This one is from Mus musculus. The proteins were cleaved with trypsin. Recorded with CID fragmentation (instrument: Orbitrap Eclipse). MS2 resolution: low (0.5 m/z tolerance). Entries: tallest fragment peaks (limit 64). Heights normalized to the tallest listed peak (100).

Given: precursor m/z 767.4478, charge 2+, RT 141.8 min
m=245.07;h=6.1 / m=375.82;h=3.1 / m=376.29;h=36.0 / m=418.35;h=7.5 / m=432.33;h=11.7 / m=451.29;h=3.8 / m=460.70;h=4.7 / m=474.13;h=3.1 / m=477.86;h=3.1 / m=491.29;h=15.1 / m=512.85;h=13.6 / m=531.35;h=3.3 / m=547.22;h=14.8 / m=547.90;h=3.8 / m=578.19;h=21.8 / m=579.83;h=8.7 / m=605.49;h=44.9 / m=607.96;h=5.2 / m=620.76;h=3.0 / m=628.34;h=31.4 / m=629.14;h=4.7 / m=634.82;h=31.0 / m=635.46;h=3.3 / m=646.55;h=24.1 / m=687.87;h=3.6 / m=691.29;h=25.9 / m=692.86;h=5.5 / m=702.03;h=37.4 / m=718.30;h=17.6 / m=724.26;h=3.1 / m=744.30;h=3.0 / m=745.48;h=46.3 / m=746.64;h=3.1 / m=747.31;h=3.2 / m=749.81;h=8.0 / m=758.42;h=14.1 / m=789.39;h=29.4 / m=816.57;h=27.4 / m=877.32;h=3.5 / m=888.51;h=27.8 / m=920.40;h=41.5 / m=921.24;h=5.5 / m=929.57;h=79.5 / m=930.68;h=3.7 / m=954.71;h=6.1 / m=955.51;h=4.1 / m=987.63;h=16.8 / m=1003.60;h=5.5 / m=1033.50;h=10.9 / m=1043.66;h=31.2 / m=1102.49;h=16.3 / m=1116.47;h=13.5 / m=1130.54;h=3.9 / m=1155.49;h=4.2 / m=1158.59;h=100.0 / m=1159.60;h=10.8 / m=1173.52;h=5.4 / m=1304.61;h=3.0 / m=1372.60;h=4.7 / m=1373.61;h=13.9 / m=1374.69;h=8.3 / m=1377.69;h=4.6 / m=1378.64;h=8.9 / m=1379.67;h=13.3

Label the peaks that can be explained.
y(4) 491.29
y(5) +N 605.49
y(6) +I 718.30
y(7) +A 789.39
y(8) +V 888.51
y(10) +EI 1130.54
b(3) +(+304.21)-VEI 646.55
b(4) +V 745.48
b(5) +A 816.57
b(6) +I 929.57
b(7) +N 1043.66
b(8) +D 1158.59
b(3)-18 628.34
a(1) or y(3) 376.29
prec-18^2+ 758.42
b(3)-18 M+1 629.14
b(4) M+1 746.64
b(6) M+1 930.68
b(8) M+1 1159.60

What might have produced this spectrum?
(+304.21)-VEIVAINDPFI
Confidence: high
Lower-ranked matches: n/a

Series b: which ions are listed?
b3, b4, b5, b6, b7 and b8.

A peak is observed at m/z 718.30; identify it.
Peak at m/z 718.30, assigned y(6): the last 6 residues (INDPFI), charge 1+.

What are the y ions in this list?
y4, y5, y6, y7, y8 and y10.